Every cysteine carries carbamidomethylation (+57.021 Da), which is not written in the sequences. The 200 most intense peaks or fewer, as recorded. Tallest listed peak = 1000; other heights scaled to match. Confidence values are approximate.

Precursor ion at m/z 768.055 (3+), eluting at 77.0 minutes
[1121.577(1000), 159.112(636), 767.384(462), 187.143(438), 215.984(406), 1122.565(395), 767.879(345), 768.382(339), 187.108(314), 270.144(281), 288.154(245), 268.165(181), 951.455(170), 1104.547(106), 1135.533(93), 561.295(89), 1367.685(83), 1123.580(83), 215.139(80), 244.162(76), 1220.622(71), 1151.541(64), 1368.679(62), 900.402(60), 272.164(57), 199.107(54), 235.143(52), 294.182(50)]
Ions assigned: 561.295 y5, 1121.577 y10, 1220.622 y11 +V, 1367.685 y12 +F, 951.455 y17^2, 187.108 b2 +SV, 288.154 b3 +T, 1104.547 y10-NH3, 270.144 b3-H2O, 159.112 a2, 187.143 TI-CO internal, 215.139 TI internal, 1368.679 y12 13C
Candidate peptides:
1. SVTIGFDNTFVPMGFKDKNGK (confidence 0.90)
Mods: none
Formula: C104H160N26O31S
Calculated mass: 2301.1464 Da
Cleavages seen: 7 of 20
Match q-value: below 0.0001
Taxon: Streptococcus mutans
Stretches of unproven order: S1-V2, G5-T9, P12-K16, D17-K21

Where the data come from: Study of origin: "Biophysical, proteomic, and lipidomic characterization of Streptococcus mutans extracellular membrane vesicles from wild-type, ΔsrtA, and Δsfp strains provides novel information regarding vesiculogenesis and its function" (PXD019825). The sample is from Streptococcus mutans serotype C. The sample: material: cytoplasmic membrane; medium: Terleckyj defined medium; genotype: srtA deletion. Digestion of the proteins employed trypsin. Spectra from Q Exactive HF.